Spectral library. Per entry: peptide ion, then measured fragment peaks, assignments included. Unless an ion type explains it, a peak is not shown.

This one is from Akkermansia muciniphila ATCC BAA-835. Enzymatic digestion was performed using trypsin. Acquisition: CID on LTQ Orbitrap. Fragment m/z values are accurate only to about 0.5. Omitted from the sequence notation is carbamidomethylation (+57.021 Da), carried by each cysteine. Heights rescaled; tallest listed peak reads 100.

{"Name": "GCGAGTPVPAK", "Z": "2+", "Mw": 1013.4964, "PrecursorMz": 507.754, "msms": [[217.9, 9, "b2 or y2"], [315.1, 45, "y3"], [345.8, 13, "b4"], [493.2, 15, "y5-H2O"], [498.8, 100, "prec-H2O(2+)"], [612.2, 18, "y6"], [669.2, 27, "y7"], [682.3, 32, "b8-H2O"], [700.3, 38, "b8"], [797.4, 44, "y9"]]}
Confidence: 99%

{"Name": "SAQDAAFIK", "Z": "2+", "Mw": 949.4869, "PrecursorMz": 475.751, "msms": [[147.0, 4, "y1"], [158.9, 8, "b2"], [260.2, 4, "y2"], [286.9, 3, "b3"], [387.8, 18, "y7-H2O(2+)"], [396.7, 100, "y7(2+)"], [402.1, 5, "b4"], [407.2, 8, "y3"], [432.2, 4, "y8(2+)"], [455.0, 2, "b5-H2O"], [466.6, 18, "prec-H2O(2+)"], [544.3, 5, "b6"], [549.3, 9, "y5"], [664.2, 49, "y6"], [673.1, 2, "b7-H2O"], [691.0, 8, "b7"], [775.4, 6, "y7-NH3"], [792.3, 59, "y7"], [804.3, 20, "b8"]]}
Confidence: 99%

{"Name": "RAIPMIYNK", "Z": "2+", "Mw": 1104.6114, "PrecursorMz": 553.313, "msms": [[244.1, 7, "y2-NH3"], [261.1, 11, "y2"], [313.1, 3, "a3"], [341.3, 20, "b3"], [424.2, 16, "y3"], [537.3, 3, "y4"], [541.3, 3, "a5"], [544.2, 9, "prec-H2O(2+)"], [569.2, 17, "b5"], [654.4, 12, "a6"], [665.4, 2, "b6-NH3"], [682.3, 100, "b6"], [683.3, 5, "b6+i"], [765.2, 17, "y6"], [817.4, 7, "a7"], [845.3, 74, "b7"], [949.2, 3, "y8"], [959.3, 28, "b8"], [960.4, 19, "b8+i"]]}
Confidence: 99%

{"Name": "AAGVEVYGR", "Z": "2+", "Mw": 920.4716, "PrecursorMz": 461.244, "msms": [[143.0, 4, "b2"], [175.1, 4, "y1"], [200.1, 6, "b3"], [232.3, 9, "y2"], [298.9, 41, "b4"], [390.3, 7, "y7(2+)"], [395.2, 31, "y3"], [410.1, 4, "b5-H2O"], [428.2, 22, "b5"], [452.3, 42, "prec-H2O(2+)"], [494.4, 27, "y4"], [527.2, 22, "b6"], [623.2, 100, "y5"], [690.1, 12, "b7"], [722.4, 6, "y6"], [779.4, 41, "y7"]]}
Confidence: 99%